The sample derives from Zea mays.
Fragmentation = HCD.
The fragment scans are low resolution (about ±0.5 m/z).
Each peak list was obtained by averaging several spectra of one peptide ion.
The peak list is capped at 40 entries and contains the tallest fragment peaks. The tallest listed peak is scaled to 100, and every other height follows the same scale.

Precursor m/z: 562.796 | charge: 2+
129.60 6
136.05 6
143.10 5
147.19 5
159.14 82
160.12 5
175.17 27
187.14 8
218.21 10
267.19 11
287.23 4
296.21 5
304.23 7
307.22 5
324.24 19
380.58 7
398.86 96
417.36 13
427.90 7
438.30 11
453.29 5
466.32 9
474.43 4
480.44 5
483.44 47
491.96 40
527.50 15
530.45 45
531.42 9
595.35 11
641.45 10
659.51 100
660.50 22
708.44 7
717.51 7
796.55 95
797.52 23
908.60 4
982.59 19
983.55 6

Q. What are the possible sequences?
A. AAWHELIER
Confidence in the match: 99%

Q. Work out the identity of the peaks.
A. 175.17 -> y1; 304.23 -> y2; 417.36 -> y3; 530.45 -> y4; 659.51 -> y5; 796.55 -> y6; 398.86 -> y6²⁺; 982.59 -> y7; 491.96 -> y7²⁺; 527.50 -> y8²⁺; 143.10 -> b2; 466.32 -> b4; 595.35 -> b5; 708.44 -> b6; 287.23 -> y2-NH3; 641.45 -> y5-H2O; 438.30 -> a4; 159.14 -> imm W; 531.42 -> y4 isotope; 660.50 -> y5 isotope; 797.52 -> y6 isotope; 983.55 -> y7 isotope

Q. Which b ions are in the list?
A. b2, b4, b5 and b6.

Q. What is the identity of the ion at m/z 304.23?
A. The signal at m/z 304.23 corresponds to y2, namely the last 2 residues (ER), charge 1+.

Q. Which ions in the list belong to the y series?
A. y1, y2, y3, y4, y5, y6, y7 and y8.